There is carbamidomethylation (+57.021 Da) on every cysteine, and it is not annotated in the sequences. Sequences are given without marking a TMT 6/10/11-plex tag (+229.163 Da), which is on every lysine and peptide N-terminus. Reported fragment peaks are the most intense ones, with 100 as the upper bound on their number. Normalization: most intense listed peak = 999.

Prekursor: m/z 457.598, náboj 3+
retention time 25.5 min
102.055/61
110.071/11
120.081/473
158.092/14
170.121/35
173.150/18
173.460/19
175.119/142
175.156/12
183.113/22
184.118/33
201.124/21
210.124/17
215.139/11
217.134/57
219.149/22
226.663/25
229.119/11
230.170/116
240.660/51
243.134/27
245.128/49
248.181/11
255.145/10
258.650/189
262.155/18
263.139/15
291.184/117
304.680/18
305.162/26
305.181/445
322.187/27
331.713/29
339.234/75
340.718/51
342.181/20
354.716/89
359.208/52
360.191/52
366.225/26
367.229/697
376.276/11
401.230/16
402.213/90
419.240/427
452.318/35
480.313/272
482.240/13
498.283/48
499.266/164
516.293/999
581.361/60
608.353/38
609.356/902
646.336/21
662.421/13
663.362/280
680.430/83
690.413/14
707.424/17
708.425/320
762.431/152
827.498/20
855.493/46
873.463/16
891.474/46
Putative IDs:
#1 HIEVFPPFR	99%
Modifications: only the fixed ones
Theoretical neutral mass: 1369.7709 Da
Bond coverage: 8 of 8
Source protein: Nuclear pore membrane glycoprotein 210-like (NUP210L, Q5VU65)
Residues: 1078-1086
Peak identities:
102.055  Imm-E
110.071  Imm-H
120.081  Imm-F
158.092  y1-NH3
175.119  y1
184.118  b1^2
201.124  internal EV-CO
210.124  y3^2
215.139  internal IE-CO
217.134  internal FP-CO
229.119  internal EV
230.170  whole tag
240.660  b2^2
243.134  internal IE
245.128  internal FP
258.650  y4^2
305.162  y2-NH3
305.181  b3^2
322.187  y2
339.234  a1
342.181  internal FPP
354.716  b4^2
367.229  b1
401.230  y3-H2O
402.213  y3-NH3
419.240  y3
452.318  a2
480.313  b2
498.283  y4-H2O
499.266  y4-NH3
516.293  y4
581.361  a3
609.356  b3
646.336  y5-NH3
663.362  y5
680.430  a4
690.413  b4-H2O
708.425  b4
762.431  y6
827.498  a5
855.493  b5
873.463  y7-H2O
891.474  y7

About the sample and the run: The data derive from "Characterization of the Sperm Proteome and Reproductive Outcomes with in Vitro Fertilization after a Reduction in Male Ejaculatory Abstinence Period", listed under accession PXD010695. Taxonomy: Homo sapiens. Recorded for this sample: material: sperm from semen; clinical group: normal. Protein digestion was performed with trypsin. For these measurements the instrument was Orbitrap Fusion and fragmentation was done by HCD.